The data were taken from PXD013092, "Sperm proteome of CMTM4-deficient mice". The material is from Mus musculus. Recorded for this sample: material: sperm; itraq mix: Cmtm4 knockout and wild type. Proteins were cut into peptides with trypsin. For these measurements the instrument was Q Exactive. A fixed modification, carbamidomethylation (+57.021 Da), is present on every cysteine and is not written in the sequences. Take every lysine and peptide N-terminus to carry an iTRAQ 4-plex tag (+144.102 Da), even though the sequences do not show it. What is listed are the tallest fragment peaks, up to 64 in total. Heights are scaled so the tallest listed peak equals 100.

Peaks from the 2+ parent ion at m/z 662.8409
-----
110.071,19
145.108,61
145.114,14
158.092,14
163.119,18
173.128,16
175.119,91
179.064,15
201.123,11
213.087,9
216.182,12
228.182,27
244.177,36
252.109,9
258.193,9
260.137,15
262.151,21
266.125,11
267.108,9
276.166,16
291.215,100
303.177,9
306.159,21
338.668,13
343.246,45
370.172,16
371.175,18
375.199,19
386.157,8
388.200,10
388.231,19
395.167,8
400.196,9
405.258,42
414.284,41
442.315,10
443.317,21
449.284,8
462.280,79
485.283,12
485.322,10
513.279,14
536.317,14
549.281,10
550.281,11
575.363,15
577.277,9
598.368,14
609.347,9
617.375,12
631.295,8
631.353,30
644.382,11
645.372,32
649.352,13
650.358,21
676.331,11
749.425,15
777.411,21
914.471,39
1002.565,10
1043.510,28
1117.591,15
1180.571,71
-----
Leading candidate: HEHQVMLMR - almost certain, 99%
Modified residues: only the fixed ones | Calculated mass: 1323.6662 Da | Cleavages seen: 7 of 8 | Source protein: Non-POU domain-containing octamer-binding protein (Nono, Q99K48) | Neutral mass: 1323.667 Da
Assigned peaks:
ion	m/z
immonium H	110.071
tag ion	145.108
y(1)-17	158.092
y(1)	175.119
y(2)	306.159
b(4)(2+)	338.668
b(5)(2+)	388.200
EHQ internal	395.167
y(4)	550.281
y(5)	649.352
b(4)	676.331
y(6)	777.411
y(7)	914.471
y(8)	1043.510